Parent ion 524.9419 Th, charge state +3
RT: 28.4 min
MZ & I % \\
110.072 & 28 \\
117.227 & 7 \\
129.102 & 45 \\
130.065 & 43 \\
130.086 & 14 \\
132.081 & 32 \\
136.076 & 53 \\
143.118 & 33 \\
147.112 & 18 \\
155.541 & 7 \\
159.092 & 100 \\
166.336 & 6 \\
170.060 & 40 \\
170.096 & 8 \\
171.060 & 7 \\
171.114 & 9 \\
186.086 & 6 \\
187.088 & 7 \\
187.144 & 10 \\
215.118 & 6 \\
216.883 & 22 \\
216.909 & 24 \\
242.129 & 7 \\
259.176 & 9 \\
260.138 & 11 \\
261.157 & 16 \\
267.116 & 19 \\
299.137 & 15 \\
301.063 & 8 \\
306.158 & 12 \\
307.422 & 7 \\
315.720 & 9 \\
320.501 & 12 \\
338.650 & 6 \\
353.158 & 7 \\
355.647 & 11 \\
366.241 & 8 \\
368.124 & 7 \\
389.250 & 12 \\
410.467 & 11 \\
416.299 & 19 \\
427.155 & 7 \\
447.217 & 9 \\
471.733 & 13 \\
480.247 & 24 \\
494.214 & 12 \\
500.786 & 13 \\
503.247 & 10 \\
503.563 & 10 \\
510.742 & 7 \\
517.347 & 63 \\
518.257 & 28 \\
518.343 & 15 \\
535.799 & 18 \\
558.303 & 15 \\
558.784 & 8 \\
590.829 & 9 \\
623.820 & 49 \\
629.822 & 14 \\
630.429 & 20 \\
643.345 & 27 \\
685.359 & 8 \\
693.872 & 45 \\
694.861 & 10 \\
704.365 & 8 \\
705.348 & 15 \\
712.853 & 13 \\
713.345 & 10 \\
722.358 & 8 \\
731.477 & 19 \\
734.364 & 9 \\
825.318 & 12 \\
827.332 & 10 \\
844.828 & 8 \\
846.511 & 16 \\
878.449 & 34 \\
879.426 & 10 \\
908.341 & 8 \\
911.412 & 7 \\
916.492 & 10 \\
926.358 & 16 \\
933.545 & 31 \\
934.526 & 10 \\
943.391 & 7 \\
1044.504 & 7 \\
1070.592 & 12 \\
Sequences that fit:
  WTSQHSDTLTLRK, confident
Mods: none | Formula: C68H109N21O22 | Precursor error: -1.1 ppm | Intensity explained: 41% | Backbone bonds with an ion: 10 of 12 | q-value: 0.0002 | Stretches of unproven order: S3-Q4, L11-R12
Marked peaks: {"110.072": "H immonium", "129.102": "y1-H2O+", "130.086": "y1-NH3+", "147.112": "y1+", "159.092": "W immonium", "259.176": "y4++", "260.138": "a2+", "315.720": "y5++", "353.158": "int SQH", "355.647": "b6-NH3++", "366.241": "y6++", "416.299": "y3+", "517.347": "y4+", "535.799": "y9++", "590.829": "y10-H2O++", "630.429": "y5+", "643.345": "y11++", "685.359": "y12-NH3++", "693.872": "y12++", "705.348": "b12-NH3++", "731.477": "y6+", "825.318": "b7-NH3+", "846.511": "y7+", "926.358": "b8-NH3+", "933.545": "y8+", "943.391": "b8+", "1070.592": "y9+"}

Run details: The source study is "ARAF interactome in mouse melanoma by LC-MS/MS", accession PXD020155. Organism of origin: Mus musculus. Proteins were cut into peptides with trypsin. Spectra were acquired by HCD fragmentation; the instrument was Q Exactive HF-X.